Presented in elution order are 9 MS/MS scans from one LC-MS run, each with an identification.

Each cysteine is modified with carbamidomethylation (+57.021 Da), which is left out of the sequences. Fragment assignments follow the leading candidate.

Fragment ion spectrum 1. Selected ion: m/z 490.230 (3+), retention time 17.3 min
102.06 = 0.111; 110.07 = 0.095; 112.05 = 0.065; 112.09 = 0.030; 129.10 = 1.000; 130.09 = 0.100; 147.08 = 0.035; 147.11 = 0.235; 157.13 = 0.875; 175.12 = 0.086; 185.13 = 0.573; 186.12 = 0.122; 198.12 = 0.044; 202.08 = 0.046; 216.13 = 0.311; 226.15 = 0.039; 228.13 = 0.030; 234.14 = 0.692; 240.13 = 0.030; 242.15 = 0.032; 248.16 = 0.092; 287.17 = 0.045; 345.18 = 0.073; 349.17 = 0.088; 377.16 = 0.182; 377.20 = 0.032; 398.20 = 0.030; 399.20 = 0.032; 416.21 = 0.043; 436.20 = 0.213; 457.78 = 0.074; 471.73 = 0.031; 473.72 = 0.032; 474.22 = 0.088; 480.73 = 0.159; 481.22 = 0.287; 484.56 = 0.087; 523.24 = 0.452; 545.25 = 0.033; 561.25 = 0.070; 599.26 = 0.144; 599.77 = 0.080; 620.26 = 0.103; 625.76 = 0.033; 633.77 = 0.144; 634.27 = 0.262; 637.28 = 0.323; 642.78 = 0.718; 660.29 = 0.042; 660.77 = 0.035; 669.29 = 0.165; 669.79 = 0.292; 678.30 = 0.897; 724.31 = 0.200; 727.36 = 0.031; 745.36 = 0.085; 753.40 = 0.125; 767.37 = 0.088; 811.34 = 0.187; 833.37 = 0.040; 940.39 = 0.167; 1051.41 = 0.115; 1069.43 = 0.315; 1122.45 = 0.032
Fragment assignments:
102.06,imm. E
129.10,y(1)-H2O
130.09,y(1)-NH3
147.11,y(1)
157.13,a(2)
185.13,b(2)
202.08,internal-SN
216.13,y(2)-H2O
234.14,y(2)
287.17,internal-ASK
345.18,internal-SKE
349.17,y(3)
416.21,internal-ASKE
436.20,y(4)
473.72,b(9)++
474.22,internal-SKEE
484.56,precursor-NH3+++
523.24,y(5)
599.26,y(11)++
620.26,y(6)-NH3
633.77,y(12)-H2O++
634.27,y(12)-NH3++
637.28,y(6)
642.78,y(12)++
669.29,y(13)-H2O++
669.79,y(13)-NH3++
678.30,y(13)++
724.31,y(7)
727.36,b(7)-H2O
745.36,b(7)
811.34,y(8)
940.39,y(9)
1051.41,y(10)-H2O
1069.43,y(10)
Proposed peptide: LASKEESSNSSDSK
Match confidence: near certain

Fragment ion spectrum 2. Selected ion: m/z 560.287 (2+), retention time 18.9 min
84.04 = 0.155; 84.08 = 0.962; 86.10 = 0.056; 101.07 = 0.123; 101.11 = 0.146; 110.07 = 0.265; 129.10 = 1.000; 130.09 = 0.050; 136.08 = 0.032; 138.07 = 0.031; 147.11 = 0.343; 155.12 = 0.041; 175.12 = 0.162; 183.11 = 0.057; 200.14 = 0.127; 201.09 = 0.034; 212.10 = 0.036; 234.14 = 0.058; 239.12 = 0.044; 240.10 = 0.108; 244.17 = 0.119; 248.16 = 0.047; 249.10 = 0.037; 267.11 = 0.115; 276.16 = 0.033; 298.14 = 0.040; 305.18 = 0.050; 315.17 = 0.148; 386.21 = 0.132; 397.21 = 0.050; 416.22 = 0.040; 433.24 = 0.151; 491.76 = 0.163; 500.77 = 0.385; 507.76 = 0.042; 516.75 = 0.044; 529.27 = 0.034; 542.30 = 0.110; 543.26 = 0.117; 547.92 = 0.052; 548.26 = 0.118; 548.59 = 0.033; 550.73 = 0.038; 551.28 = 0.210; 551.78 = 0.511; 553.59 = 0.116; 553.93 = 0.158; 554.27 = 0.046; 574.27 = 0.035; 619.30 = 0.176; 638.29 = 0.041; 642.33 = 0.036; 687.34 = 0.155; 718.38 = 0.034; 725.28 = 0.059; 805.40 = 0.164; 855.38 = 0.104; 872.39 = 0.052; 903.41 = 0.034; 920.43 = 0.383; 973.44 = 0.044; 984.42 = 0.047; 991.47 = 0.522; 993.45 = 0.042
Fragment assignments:
84.04,imm. Q-NH3
84.08,imm. K-NH3
101.07,imm. Q
101.11,a(1)
129.10,y(1)-H2O
130.09,y(1)-NH3
147.11,y(1)
183.11,b(2)-NH3
200.14,b(2)
248.16,y(2)
298.14,b(3)-NH3
305.18,y(3)
315.17,b(3)
416.22,y(4)-NH3
433.24,y(4)
548.26,y(5)
551.28,precursor-H2O++
551.78,precursor-NH3++
619.30,y(6)
687.34,b(7)
718.38,y(7)
805.40,y(8)
855.38,b(9)-NH3
872.39,b(9)
903.41,y(9)-NH3
920.43,y(9)
973.44,b(10)
991.47,y(10)
Proposed peptide: KADSVAN[+0.9840]QGTK
Match confidence: near certain

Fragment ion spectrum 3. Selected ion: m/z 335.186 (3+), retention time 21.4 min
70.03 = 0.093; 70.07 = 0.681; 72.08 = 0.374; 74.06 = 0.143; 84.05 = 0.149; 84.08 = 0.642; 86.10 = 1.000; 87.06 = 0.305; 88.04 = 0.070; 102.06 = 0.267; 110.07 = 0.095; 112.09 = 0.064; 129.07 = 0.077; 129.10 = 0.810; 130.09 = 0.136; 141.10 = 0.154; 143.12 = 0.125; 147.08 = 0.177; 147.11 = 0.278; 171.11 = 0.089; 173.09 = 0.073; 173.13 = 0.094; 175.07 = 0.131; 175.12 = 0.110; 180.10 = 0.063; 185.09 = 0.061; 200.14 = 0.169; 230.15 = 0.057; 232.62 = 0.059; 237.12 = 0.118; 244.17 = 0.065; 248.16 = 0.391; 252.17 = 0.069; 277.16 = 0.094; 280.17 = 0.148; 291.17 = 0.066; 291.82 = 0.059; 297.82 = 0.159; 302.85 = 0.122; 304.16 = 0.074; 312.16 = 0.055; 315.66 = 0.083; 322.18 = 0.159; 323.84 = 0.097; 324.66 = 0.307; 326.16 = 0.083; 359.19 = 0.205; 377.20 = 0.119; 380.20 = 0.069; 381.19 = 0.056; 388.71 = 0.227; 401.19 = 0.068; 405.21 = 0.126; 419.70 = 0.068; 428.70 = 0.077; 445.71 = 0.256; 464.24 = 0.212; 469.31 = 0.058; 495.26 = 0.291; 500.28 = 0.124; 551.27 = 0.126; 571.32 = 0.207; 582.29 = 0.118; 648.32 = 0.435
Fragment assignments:
70.07,imm. P
74.06,y(1)++
84.05,imm. E-H2O
84.08,imm. K-NH3
86.10,imm. L/I
87.06,a(1)
102.06,imm. E
129.10,y(1)-H2O
130.09,y(1)-NH3
147.08,internal-SS-CO
147.11,y(1)
175.07,internal-SS
180.10,y(3)-H2O++
185.09,internal-PS
200.14,a(2)
230.15,y(2)-H2O
232.62,y(4)++
248.16,y(2)
315.66,y(6)-H2O++
324.66,y(6)++
359.19,y(3)-H2O
377.20,y(3)
380.20,y(7)-NH3++
388.71,y(7)++
464.24,y(4)
551.27,y(5)
648.32,y(6)
Proposed peptide: NLKPSSETK
Match confidence: near certain

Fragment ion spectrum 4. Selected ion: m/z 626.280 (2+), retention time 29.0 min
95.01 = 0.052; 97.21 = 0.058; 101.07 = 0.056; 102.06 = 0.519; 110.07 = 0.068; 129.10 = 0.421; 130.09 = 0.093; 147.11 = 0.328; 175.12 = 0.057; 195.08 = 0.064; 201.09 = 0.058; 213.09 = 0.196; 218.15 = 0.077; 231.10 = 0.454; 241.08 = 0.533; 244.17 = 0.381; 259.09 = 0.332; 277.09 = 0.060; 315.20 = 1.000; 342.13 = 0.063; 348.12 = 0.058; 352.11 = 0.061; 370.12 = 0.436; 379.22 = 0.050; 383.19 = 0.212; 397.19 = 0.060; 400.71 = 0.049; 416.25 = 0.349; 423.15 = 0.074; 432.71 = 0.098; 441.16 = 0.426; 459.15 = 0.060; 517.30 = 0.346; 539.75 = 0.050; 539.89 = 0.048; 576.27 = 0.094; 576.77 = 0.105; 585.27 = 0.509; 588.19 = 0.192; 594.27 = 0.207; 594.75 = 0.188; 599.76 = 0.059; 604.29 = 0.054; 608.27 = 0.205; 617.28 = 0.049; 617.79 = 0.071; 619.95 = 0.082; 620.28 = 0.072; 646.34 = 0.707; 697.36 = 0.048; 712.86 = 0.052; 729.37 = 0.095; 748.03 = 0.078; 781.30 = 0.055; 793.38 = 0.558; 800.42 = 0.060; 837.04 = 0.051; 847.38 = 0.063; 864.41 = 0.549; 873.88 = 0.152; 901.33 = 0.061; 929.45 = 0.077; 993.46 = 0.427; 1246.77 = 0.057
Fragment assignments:
102.06,a(1)
129.10,y(1)-H2O
130.09,y(1)-NH3
147.11,y(1)
201.09,internal-EA
218.15,y(2)
231.10,a(2)
241.08,b(2)-H2O
259.09,b(2)
277.09,internal-M[+15.9949]E
315.20,y(3)
348.12,internal-EAM[+15.9949]
370.12,b(3)-H2O
397.19,y(7)++
416.25,y(4)
432.71,y(8)++
441.16,b(4)-H2O
517.30,y(5)
588.19,b(5)-H2O
617.28,precursor-H2O++
617.79,precursor-H2O++ isotope
646.34,y(6)
793.38,y(7)
800.42,y(8)-CH4SO
847.38,y(8)-NH3
864.41,y(8)
929.45,y(9)-CH4SO
993.46,y(9)
Proposed peptide: EEEAM[+15.9949]ETTPAK
Match confidence: very likely

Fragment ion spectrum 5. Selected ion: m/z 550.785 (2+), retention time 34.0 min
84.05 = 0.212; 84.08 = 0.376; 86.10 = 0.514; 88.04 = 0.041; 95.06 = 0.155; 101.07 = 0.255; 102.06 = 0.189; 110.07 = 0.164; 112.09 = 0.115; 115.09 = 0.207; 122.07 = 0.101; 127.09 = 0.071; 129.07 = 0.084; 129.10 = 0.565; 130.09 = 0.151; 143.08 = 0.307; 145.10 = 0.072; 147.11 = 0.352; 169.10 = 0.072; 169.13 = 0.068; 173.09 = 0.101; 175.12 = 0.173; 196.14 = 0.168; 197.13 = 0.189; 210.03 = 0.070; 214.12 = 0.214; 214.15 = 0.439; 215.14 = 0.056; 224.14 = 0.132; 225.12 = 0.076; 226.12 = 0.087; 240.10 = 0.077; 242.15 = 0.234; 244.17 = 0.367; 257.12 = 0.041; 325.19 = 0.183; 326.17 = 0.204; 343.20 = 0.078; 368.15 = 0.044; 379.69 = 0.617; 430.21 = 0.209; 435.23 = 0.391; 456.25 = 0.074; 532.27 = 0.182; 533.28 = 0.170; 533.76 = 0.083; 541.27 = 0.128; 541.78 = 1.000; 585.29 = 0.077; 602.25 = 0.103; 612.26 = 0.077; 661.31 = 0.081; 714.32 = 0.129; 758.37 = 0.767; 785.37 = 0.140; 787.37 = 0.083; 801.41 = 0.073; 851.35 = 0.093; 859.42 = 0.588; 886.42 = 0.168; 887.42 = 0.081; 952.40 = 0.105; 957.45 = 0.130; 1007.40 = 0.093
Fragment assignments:
84.05,imm. E-H2O
84.08,imm. K-NH3
86.10,imm. L/I
101.07,a(1)
102.06,imm. E
129.10,y(1)-H2O
130.09,y(1)-NH3
147.11,y(1)
197.13,internal-IT-H2O
214.15,a(2)
215.14,internal-IT
224.14,b(2)-H2O
225.12,b(2)-NH3
242.15,b(2)
257.12,internal-QQ
325.19,b(3)-H2O
326.17,b(3)-NH3
343.20,b(3)
379.69,y(6)++
430.21,y(7)++
532.27,y(4)
541.78,precursor-H2O++
661.31,y(5)
758.37,y(6)
859.42,y(7)
Proposed peptide: QITPQ[+0.9840]QQEK
Match confidence: very likely
Close rivals: QITPQQ[+0.9840]QEK (long shot); QITPQQQ[+0.9840]EK (long shot)
The peaks do not settle the modification site.

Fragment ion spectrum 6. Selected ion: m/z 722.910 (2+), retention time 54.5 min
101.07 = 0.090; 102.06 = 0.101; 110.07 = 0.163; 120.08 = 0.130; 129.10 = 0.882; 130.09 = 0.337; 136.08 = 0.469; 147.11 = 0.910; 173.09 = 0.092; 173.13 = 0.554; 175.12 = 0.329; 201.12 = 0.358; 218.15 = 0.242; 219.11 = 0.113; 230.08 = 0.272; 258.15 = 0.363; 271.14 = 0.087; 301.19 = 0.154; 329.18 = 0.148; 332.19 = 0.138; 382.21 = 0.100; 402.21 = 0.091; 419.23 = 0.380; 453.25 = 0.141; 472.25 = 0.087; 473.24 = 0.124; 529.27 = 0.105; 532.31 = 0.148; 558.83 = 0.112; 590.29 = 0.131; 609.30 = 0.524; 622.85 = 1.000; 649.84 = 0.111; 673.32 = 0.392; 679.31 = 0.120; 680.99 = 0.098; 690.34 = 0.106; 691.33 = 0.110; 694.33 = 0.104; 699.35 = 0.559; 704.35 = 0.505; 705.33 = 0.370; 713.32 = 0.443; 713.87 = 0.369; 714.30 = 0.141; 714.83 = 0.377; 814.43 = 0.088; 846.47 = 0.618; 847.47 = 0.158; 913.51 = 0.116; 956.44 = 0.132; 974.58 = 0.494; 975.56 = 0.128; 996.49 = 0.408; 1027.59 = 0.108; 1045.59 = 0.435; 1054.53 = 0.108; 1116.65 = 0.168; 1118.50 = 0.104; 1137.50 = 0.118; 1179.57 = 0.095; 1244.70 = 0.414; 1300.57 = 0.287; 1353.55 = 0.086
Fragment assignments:
101.07,imm. Q
129.10,y(1)-H2O
130.09,y(1)-NH3
147.11,y(1)
173.13,a(2)
201.12,b(2)
218.15,y(2)
258.15,b(3)
271.14,internal-GAAA
301.19,a(4)
329.18,b(4)
332.19,y(3)
382.21,b(5)-H2O
419.23,y(4)
453.25,b(6)-H2O
532.31,y(5)
558.83,y(11)++
622.85,y(13)++
846.47,y(8)
913.51,b(10)
1027.59,y(10)-H2O
1045.59,y(10)
1116.65,y(11)
1244.70,y(13)
Proposed peptide: SIGAAAKSQVISNAK
Match confidence: near certain
Another precursor seems to contribute: NDYEARPQYYK (2+), giving b(2) 230.08, y(3) 473.24, y(8) 1054.53, b(9) 1137.50, b(10) 1300.57

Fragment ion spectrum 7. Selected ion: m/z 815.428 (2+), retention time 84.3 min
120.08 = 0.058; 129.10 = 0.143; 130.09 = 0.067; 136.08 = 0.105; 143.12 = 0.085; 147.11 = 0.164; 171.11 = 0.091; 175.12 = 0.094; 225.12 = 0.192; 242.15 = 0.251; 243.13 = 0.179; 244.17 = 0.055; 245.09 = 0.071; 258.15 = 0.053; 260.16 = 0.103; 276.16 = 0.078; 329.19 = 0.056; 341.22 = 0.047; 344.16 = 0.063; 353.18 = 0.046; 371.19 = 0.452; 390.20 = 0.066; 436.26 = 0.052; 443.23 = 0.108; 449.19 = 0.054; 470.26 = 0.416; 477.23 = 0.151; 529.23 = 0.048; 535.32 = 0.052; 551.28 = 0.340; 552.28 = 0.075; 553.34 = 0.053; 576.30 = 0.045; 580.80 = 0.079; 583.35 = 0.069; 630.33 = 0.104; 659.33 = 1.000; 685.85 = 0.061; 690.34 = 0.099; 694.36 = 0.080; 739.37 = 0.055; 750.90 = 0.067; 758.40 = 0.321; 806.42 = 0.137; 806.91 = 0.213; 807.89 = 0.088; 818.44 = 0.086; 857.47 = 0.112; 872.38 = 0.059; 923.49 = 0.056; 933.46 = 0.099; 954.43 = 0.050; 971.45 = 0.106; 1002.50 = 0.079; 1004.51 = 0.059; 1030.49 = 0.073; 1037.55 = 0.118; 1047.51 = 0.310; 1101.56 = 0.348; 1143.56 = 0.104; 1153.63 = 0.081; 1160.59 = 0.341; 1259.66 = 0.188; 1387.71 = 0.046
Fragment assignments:
129.10,y(1)-H2O
130.09,y(1)-NH3
147.11,y(1)
225.12,b(2)-H2O
242.15,internal-LQ
243.13,b(2)
258.15,y(2)-H2O
276.16,y(2)
341.22,internal-LQV
353.18,b(3)-H2O
371.19,b(3)
390.20,y(3)
470.26,b(4)
477.23,y(4)
576.30,y(5)
580.80,y(10)++
583.35,b(5)
630.33,y(11)++
685.85,y(12)-NH3++
690.34,y(6)
694.36,y(12)++
750.90,y(13)++
806.42,precursor-H2O++
806.91,precursor-NH3++
818.44,y(7)
923.49,b(8)-NH3
933.46,y(8)
1030.49,y(9)-NH3
1047.51,y(9)
1143.56,y(10)-NH3
1153.63,b(10)
1160.59,y(10)
1259.66,y(11)
1387.71,y(12)
Proposed peptide: [+42.0106]-SLQVLNDKNVSNEK
Match confidence: near certain

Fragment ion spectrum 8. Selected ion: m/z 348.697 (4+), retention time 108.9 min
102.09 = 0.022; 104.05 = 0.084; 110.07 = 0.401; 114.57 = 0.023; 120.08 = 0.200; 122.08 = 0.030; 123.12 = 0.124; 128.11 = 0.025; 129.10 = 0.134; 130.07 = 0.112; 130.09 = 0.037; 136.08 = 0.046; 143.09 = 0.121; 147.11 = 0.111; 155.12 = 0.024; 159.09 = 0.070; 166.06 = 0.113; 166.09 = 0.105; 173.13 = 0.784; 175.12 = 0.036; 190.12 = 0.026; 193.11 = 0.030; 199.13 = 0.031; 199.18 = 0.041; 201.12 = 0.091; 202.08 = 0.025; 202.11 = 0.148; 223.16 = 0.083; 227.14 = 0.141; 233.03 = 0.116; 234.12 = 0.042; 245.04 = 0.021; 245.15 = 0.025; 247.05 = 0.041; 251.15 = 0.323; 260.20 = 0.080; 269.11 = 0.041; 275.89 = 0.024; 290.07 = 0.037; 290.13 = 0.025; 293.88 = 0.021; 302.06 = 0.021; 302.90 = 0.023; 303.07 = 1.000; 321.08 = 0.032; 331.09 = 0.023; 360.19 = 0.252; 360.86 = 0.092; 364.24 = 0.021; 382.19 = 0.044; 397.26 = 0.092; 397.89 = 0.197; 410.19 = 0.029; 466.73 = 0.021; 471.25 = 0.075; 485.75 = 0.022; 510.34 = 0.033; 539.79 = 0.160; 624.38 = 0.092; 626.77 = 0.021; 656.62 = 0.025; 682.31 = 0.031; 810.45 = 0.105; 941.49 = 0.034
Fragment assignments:
104.05,imm. M
110.07,imm. H
129.10,y(1)-H2O
130.09,y(1)-NH3
147.11,y(1)
159.09,imm. W
173.13,a(2)
199.13,y(3)++
201.12,b(2)
223.16,internal-LH-CO
251.15,internal-LH
260.20,y(2)
269.11,internal-HM
360.19,y(8)+++
364.24,internal-LLH
382.19,internal-LHM
397.26,y(3)
397.89,y(9)+++
471.25,y(7)++
510.34,y(4)
539.79,y(8)++
624.38,y(5)
Proposed peptide: SLLHMWNLHLK
Match confidence: near certain

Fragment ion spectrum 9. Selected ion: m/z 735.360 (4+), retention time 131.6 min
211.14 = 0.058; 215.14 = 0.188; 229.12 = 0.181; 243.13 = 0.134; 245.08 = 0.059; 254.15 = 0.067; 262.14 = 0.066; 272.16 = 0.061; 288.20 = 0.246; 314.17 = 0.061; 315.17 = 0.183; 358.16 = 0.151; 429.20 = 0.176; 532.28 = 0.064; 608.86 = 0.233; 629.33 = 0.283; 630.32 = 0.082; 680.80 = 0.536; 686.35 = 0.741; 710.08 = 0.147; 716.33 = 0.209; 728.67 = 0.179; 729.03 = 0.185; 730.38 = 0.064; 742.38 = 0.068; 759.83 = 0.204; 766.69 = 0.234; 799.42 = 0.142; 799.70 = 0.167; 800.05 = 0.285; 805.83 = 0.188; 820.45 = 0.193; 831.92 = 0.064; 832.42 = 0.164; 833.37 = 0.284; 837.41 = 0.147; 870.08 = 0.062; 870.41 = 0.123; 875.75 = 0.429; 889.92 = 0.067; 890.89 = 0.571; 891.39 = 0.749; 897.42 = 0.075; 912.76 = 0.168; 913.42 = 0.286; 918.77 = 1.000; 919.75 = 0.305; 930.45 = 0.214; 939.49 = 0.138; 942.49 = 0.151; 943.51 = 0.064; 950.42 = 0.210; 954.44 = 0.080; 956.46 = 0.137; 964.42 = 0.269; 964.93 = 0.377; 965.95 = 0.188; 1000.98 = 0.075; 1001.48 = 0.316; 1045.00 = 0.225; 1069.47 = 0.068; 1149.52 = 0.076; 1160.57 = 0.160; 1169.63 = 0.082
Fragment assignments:
262.14,y(2)
314.17,b(3)
358.16,internal-LED
429.20,b(4)
680.80,y(12)++
716.33,y(13)++
759.83,y(14)++
766.69,y(20)+++
799.70,y(21)+++
833.37,y(15)++
837.41,y(22)+++
875.75,y(23)+++
889.92,y(16)++
918.77,y(24)+++
950.42,y(8)-H2O
954.44,y(17)++
956.46,y(25)+++
1069.47,y(9)
1149.52,y(20)++
1160.57,b(10)
Proposed peptide: ALEDLVDFKELFSAPGHTEESM[+15.9949]TIDK
Match confidence: near certain

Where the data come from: The material is from Homo sapiens. The method of fragmentation was HCD.